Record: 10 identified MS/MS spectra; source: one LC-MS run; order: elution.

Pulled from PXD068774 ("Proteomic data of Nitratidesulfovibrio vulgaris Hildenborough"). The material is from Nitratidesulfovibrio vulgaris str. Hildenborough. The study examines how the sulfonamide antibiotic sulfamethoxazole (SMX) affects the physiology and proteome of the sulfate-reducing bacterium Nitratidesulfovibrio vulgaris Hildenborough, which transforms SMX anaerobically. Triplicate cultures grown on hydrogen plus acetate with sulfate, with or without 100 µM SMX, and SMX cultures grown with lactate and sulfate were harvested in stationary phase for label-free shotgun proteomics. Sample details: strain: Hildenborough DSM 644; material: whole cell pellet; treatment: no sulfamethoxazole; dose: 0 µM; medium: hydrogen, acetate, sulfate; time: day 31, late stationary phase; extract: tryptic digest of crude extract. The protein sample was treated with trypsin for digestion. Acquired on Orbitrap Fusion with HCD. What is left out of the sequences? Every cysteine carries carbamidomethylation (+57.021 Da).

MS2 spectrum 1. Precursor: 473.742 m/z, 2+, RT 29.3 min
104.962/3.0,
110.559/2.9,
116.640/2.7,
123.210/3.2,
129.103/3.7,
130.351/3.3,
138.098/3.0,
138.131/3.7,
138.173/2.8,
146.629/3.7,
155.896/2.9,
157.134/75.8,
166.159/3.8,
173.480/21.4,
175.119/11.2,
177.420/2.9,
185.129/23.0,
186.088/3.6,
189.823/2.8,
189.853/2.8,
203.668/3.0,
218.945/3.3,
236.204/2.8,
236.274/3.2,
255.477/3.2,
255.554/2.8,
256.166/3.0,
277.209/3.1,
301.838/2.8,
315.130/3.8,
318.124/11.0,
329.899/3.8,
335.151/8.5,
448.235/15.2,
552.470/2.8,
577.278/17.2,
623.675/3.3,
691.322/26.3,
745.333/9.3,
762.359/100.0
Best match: AIANELCR (0.99)
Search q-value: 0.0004
Protein match: Uracil phosphoribosyltransferase (upp, Q72DA4)
Observed mass: 945.469 Da
Stretches of unproven order: A1-I2
Annotated peaks: 762.359 = y6, 157.134 = a2, 691.322 = y5, 185.129 = b2, 577.278 = y4, 448.235 = y3, 175.119 = y1, 318.124 = y2-17, 745.333 = y6-17, 335.151 = y2, 315.130 = internal-ANE, 186.088 = internal-AN, 256.166 = b3

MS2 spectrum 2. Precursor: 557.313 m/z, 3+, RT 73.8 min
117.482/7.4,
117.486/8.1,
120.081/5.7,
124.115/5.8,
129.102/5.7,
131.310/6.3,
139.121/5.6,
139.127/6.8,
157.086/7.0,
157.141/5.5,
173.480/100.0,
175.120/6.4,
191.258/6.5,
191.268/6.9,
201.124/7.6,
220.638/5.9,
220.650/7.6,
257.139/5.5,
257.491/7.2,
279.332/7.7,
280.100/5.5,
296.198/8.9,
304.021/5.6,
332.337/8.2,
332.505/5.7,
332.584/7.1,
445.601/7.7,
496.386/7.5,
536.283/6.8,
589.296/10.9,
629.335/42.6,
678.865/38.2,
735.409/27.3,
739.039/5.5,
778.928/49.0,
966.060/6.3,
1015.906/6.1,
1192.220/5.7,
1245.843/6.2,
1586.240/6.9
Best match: ISLVSVGPERDQTIR (0.90)
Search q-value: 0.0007
Protein match: Adenylosuccinate synthetase (purA, Q725K9)
Observed mass: 1668.917 Da
Stretches of unproven order: S5-V6, G7-I14
Annotated peaks: 778.928 = y14^2, 629.335 = y11^2, 678.865 = y12^2, 735.409 = y13^2, 296.198 = b3-18, 201.124 = b2, 536.283 = y9^2, 175.120 = y1

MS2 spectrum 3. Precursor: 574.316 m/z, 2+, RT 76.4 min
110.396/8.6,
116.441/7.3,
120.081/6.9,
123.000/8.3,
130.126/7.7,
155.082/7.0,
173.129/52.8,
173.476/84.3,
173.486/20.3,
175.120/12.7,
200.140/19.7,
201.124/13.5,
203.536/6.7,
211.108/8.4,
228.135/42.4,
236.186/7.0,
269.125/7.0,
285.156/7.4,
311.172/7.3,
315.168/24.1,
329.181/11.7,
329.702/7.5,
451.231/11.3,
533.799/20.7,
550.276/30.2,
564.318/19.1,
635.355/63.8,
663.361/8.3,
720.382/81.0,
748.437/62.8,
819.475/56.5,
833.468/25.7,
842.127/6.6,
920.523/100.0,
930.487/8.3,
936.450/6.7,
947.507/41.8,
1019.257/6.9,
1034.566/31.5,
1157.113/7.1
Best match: SLNLGINGFGR (0.99)
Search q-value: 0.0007
Protein match: Glyceraldehyde-3-phosphate dehydrogenase (gap-2, Q72A53)
Observed mass: 1146.617 Da
Stretches of unproven order: S1-L2, N7-G10
Annotated peaks: 720.382 = y7, 173.129 = a2, 947.507 = y9, 550.276 = y5, 833.468 = y8, 315.168 = b3, 201.124 = b2, 175.120 = y1, 663.361 = y6, 930.487 = y9-17, 285.156 = internal-NLG, 120.081 = immonium F
Probable co-eluting peptide: INTALALFER (2+), giving 228.135 = b2, 329.181 = b3, 451.231 = y3, 564.318 = y4, 635.355 = y5, 748.437 = y6, 819.475 = y7, 920.523 = y8, 1034.566 = y9

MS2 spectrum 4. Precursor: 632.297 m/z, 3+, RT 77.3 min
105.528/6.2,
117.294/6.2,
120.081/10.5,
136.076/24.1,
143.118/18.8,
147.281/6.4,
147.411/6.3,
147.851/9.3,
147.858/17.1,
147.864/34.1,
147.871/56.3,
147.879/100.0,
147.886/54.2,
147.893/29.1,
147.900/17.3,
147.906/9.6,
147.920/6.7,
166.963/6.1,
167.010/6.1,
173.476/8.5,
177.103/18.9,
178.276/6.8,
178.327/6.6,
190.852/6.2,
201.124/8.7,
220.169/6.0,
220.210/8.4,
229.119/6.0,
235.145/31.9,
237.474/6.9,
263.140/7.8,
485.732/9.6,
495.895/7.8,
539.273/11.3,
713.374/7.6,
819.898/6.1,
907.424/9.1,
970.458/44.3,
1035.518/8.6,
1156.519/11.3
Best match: VYESFLGEPCSNLSHR (0.90)
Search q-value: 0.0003
Protein match: [Fe] hydrogenase gamma (hydC, Q72B67)
Observed mass: 1893.869 Da
Stretches of unproven order: V1-Y2, E3-L6, G7-E8, P9-C10, S11-R16
Annotated peaks: 970.458 = y8, 235.145 = a2, 136.076 = immonium Y, 1156.519 = y10, 120.081 = immonium F, 485.732 = y8^2, 907.424 = b8-18, 263.140 = b2, 713.374 = y6

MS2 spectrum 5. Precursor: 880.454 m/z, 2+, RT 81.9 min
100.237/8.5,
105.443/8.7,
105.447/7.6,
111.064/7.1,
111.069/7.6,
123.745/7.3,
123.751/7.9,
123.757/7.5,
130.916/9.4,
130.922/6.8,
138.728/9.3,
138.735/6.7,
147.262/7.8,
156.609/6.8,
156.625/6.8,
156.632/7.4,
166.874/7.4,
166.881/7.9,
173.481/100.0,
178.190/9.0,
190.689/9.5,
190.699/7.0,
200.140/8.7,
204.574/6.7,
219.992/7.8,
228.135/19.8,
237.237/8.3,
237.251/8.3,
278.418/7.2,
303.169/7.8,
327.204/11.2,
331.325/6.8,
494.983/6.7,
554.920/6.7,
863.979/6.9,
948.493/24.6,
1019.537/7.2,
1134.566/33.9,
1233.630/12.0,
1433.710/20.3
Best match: NLVAEVDAGCITQTLR (0.90)
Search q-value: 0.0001
Protein match: Glycolate oxidase, subunit GlcD, putative (DVU_0390, Q72F25)
Observed mass: 1758.893 Da
Stretches of unproven order: N1-L2, A4-E5, G9-R16
Annotated peaks: 1134.566 = y10, 948.493 = y8, 1433.710 = y13, 228.135 = b2, 1233.630 = y11, 327.204 = b3, 200.140 = a2, 1019.537 = y9

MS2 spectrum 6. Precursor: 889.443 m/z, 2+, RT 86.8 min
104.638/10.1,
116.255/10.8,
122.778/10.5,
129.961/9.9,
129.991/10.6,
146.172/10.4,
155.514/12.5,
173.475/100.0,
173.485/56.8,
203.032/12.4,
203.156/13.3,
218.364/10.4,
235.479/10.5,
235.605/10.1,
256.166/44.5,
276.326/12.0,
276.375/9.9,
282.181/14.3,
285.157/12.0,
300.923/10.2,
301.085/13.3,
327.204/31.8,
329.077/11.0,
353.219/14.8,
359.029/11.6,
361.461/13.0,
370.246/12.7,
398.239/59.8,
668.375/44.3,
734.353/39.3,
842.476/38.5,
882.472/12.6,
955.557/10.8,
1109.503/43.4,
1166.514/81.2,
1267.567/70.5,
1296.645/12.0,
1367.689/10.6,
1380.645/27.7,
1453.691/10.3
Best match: AALAALTGPYDAVEEMR (0.90)
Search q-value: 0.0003
Protein match: Aminotransferase (aspB, Q725H3)
Observed mass: 1776.871 Da
Stretches of unproven order: A1-L3, P9-D11, A12-R17
Annotated peaks: 1166.514 = y10, 1267.567 = y11, 398.239 = b5, 256.166 = b3, 1109.503 = y9, 734.353 = y6, 327.204 = b4, 1380.645 = y12, 370.246 = a5

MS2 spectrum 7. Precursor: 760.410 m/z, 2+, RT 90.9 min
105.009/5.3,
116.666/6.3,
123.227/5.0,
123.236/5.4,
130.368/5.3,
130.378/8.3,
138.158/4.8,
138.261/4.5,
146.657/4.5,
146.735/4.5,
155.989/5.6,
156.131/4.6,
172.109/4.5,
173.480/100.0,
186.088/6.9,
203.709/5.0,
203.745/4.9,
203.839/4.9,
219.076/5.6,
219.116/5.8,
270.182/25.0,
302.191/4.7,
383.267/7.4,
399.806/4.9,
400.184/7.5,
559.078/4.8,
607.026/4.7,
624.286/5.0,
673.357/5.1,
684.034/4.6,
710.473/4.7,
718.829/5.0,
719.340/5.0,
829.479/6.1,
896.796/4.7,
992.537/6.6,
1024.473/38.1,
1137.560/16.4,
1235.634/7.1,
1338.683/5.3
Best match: GLVLIGTFAGAESER (0.90)
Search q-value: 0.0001
Protein match: Hydrolase, alpha/beta fold family (DVU_0642, Q72ED6)
Observed mass: 1518.805 Da
Stretches of unproven order: G1-V3, G6-F8, A9-R15
Annotated peaks: 1024.473 = y10, 270.182 = b3, 1137.560 = y11, 383.267 = b4, 719.340 = y7

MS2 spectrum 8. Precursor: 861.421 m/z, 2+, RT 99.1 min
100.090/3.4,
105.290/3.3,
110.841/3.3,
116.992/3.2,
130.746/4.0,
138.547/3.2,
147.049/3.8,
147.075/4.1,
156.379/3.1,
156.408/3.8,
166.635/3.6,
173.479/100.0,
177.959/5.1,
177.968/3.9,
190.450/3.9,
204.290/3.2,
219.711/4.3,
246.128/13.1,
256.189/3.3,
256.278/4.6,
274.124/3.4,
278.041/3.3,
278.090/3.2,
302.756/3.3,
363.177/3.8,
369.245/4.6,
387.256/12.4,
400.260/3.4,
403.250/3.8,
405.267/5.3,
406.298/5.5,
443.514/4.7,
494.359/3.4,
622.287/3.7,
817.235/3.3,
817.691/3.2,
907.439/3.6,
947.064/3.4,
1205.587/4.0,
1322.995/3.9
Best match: CLGSVNAIWVADAMSK (0.90)
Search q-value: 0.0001
Protein match: Heterodisulfide reductase, iron-sulfur-binding subunit, putative (DVU_0849, Q72DT0)
Observed mass: 1720.827 Da
Stretches of unproven order: C1-L2, G3-V5, N6-I8, W9-V10, A11-K16
Annotated peaks: 246.128 = a2, 1205.587 = y11, 622.287 = y6, 907.439 = y8, 274.124 = b2

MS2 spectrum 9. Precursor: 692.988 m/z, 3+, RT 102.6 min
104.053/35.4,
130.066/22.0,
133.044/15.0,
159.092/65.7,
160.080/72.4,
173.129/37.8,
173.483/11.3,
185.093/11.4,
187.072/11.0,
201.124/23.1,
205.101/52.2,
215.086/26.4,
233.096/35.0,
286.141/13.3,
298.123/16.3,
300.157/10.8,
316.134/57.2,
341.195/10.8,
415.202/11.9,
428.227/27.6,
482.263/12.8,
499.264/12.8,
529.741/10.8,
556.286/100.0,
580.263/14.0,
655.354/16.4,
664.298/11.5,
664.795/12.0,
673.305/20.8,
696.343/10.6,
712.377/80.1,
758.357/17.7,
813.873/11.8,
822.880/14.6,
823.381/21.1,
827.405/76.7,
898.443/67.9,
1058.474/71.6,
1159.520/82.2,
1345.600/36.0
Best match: MTTVEGLWTCADGVGASGHK (0.99)
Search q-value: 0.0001
Protein match: Adenylyl-sulphate reductase, alpha subunit (aprA, Q72DT2)
Observed mass: 2075.942 Da
Stretches of unproven order: M1-T2, T3-V4, G6-L7, G18-K20
Annotated peaks: 556.286 = y6, 1159.520 = y12, 712.377 = y8, 827.405 = y9, 1058.474 = y11, 898.443 = y10, 159.092 = immonium W, 316.134 = b3-18, 205.101 = a2, 173.129 = internal-TV-28, 1345.600 = y13, 104.053 = immonium M, 233.096 = b2, 428.227 = y4, 215.086 = b2-18, 201.124 = internal-TV, 823.381 = y16^2 13C, 673.305 = y13^2, 758.357 = y15^2, 655.354 = y7, 133.044 = immonium C(cam), 822.880 = y16^2, 580.263 = y12^2, 286.141 = internal-VEG, 499.264 = y5, 664.795 = y13-17^2, 415.202 = b4-18, 813.873 = y16-18^2, 664.298 = y13-18^2, 187.072 = internal-EG, 529.741 = y11^2, 300.157 = internal-EGL, 341.195 = y3

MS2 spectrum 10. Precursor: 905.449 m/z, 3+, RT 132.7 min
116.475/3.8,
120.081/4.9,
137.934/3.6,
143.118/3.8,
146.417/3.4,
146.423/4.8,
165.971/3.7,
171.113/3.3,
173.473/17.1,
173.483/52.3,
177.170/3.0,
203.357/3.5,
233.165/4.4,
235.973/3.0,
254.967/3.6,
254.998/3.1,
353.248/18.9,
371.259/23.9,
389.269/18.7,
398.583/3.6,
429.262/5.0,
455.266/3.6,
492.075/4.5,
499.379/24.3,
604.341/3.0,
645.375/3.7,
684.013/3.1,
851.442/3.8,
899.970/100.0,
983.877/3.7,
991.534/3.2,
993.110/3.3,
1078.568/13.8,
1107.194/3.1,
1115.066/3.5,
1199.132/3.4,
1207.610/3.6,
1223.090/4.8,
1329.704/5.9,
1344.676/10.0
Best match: GLVGCTGDGVPPFIHESGFAAITAAGGR (0.90)
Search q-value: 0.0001
Protein match: Dehydrogenase, FMN-dependent family (DVU_2784, Q727S1)
Observed mass: 2713.325 Da
Stretches of unproven order: G1-L2, G4-V10, P12-I14, G18-A21, I22-R28
Annotated peaks: 899.970 = y18^2, 1078.568 = y12, 1344.676 = y14, 120.081 = immonium F, 1223.090 = y25^2, 143.118 = a2, 851.442 = y17^2, 645.375 = y7, 455.266 = internal-PPFI, 1207.610 = y13, 171.113 = b2, 991.534 = y11